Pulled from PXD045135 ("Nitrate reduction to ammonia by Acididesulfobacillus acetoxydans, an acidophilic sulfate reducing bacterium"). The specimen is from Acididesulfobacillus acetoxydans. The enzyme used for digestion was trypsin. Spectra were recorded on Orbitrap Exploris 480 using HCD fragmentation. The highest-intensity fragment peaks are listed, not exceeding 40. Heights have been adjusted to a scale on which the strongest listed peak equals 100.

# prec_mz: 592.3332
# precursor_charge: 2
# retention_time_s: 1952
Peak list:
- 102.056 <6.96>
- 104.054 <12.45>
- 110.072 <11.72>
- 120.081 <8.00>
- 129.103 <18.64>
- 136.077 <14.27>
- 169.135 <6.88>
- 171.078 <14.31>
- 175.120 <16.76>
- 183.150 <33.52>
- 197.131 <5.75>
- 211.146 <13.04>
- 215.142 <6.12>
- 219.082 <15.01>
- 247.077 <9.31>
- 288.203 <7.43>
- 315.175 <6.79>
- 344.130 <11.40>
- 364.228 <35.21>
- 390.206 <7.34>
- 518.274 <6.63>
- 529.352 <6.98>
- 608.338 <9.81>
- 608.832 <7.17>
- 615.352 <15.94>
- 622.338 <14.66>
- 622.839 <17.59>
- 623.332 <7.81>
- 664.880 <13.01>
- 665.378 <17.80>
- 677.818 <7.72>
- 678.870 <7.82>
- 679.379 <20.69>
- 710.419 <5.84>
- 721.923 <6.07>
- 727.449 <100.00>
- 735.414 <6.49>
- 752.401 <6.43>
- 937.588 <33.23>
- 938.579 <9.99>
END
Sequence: DMPLPTLALGR
Certainty: 99%
PTMs: none
Calculated monoisotopic mass: 1182.6431 Da
Error: +7.4 ppm
Explained intensity: 52%
Backbone bonds with an ion: 5 of 10
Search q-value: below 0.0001
Protein: histidine kinase (DEACI_3346, A0A8S0XZY9)
Residues: 435-445
Measured neutral mass: 1182.652 Da
Stretches of unproven order: D1-M2, P5-T6, L7-G10
What each peak is: imm(M) at 104.054, y(1) at 175.120, internal PL-CO at 183.150, internal TL-H2O at 197.131, internal PL at 211.146, internal TL at 215.142, a(2) at 219.082, b(2) at 247.077, b(3) at 344.130, y(7)++ at 364.228, y(5) at 529.352, y(7)-NH3 at 710.419, y(7) at 727.449, y(9) at 937.588